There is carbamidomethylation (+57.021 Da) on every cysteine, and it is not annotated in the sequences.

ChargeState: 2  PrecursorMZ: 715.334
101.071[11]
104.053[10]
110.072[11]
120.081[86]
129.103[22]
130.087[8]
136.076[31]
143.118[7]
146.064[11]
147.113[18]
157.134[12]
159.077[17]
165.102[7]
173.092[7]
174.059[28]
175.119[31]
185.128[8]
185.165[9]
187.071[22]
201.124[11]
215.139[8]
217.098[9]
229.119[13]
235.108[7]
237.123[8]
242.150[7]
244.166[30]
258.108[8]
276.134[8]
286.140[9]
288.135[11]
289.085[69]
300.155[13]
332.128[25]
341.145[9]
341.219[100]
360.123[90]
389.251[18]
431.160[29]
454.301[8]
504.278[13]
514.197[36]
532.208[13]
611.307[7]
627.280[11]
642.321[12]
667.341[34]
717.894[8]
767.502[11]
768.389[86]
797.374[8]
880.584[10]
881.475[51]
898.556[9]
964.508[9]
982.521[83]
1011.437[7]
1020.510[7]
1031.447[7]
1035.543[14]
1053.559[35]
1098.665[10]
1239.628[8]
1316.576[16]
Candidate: [Carbamyl]-M[Oxidation]DAATLTYDTLR
Confidence in the match: near certain, 99%
Mods: carbamylation on the N-terminus and oxidation on M1
Calculated mass: 1428.6555 Da
Explained intensity: 33%
Bonds covered: 9 of 11
Taxon: Homo sapiens
Precursor neutral mass: 1428.653 Da
Stretches of unproven order: D2-A3, T10-L11
Peaks accounted for: 768.389 y6, 982.521 y8, 881.475 y7, 1053.559 y9, 667.341 y5, 136.076 immonium Y, 175.119 y1, 389.251 y3, 1035.543 y9-H2O, 504.278 y4, 104.053 immonium M, 964.508 y8-H2O, 1239.628 y11, 258.108 internal DAA, 611.307 y11-H2O^2

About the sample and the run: The sample was taken from Homo sapiens. Sample details: material: bladder tissue; method: LC-MS/MS, Q Exactive HF. Digestion was done with trypsin. Fragmentation technique: HCD.